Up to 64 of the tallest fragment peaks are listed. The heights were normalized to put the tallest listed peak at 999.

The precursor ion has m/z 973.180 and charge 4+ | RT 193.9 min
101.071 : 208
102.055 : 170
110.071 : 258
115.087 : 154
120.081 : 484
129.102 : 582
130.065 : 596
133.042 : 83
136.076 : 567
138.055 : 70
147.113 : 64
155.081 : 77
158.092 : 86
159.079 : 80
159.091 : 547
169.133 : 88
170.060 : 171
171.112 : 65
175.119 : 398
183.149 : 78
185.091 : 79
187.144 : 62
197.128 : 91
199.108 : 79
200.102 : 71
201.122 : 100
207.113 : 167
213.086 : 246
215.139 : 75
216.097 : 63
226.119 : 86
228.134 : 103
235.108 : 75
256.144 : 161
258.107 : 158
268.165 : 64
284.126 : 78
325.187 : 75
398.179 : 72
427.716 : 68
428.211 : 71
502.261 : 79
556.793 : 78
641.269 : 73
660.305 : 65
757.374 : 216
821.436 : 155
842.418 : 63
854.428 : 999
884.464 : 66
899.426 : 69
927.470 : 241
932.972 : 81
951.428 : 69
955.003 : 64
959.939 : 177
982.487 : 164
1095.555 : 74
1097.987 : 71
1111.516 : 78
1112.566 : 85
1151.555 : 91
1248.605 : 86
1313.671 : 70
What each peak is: 175.119: y1 +R, 757.374: y7, 854.428: y8 +P, 427.716: y8^2, 982.487: y9 +Q, 1111.516: y10 +E, 1248.605: y11 +H, 959.939: y17^2, 1097.987: y19^2 +FE, 951.428: y25^3, 284.126: b3 +DAP, 158.092: y1-NH3, 159.079: a2, 258.107: internal DAA, 101.071: imm(Q), 102.055: imm(E), 110.071: imm(H), 120.081: imm(F), 159.091: imm(W)
Best candidate: DAPWNNQPDAAWNSQFEGPWN(deam)SQHEQPPWGGGQR (confidence 0.35) or DAPWNNQPDAAWNSQFEGPWNSQ(deam)HEQPPWGGGQR (confidence 0.35) or DAPWNNQPDAAWNSQFEGPWNSQHEQPPWGGGQR selected as M+1 (confidence 0.20)
Protein: Calcium homeostasis endoplasmic reticulum protein (CHERP, Q8IWX8) | Neutral mass: 3888.691 Da

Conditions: The sample comes from Homo sapiens. The sample: material: peripheral blood mononuclear cells; treatment: untreated control; extract: nuclear proteins; method: Q Exactive LC-MS/MS. The peptides come from proteins digested with trypsin. Fragmentation = HCD.